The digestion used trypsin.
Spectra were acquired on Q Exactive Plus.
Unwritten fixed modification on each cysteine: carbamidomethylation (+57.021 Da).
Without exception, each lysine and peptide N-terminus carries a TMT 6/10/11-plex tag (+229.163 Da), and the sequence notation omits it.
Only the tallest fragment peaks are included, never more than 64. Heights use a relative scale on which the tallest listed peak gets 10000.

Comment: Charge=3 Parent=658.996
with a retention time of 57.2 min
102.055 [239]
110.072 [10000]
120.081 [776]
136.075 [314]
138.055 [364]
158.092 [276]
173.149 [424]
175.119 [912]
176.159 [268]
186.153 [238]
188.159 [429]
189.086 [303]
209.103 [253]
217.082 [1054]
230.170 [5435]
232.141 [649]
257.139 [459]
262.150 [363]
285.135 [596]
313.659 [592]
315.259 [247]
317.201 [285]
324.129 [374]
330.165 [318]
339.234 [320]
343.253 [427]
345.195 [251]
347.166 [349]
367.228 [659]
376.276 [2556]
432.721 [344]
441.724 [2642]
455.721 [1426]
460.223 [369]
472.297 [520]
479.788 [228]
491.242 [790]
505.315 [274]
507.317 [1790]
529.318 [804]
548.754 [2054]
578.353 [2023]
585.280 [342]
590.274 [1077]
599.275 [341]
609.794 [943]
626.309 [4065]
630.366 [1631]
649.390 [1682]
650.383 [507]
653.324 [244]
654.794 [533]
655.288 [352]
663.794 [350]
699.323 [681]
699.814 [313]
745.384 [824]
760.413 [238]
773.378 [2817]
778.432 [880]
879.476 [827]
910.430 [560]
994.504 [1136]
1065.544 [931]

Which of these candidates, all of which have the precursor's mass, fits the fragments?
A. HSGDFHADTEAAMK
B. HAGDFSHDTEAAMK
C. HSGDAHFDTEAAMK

A fits best. In terms of matched b and y ions, the counts are 19 for A, 14 for B and 15 for C.

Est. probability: 0.99
Assigned peaks: 110.072: Imm-H, 230.170: tag ion, 626.309: b4, 773.378: b5, 376.276: y1, 548.754: b8++, 578.353: y3, 507.317: y2, 649.390: y4, 455.721: b6++, 994.504: y7, 590.274: b9-H2O++, 217.082: int DT, 1065.544: y8, 778.432: y5, 879.476: y6, 745.384: a5, 491.242: b7++, 120.081: Imm-F, 699.323: b11++, 367.228: b1, 285.135: int FH, 313.659: b4++, 910.430: b6, 654.794: b10-H2O++, 257.139: int FH-CO, 324.129: int HAD, 663.794: b10++, 599.275: b9++, 339.234: a1, 189.086: int DT-CO, 209.103: int HA, 653.324: precursor-NH3+++, 102.055: Imm-E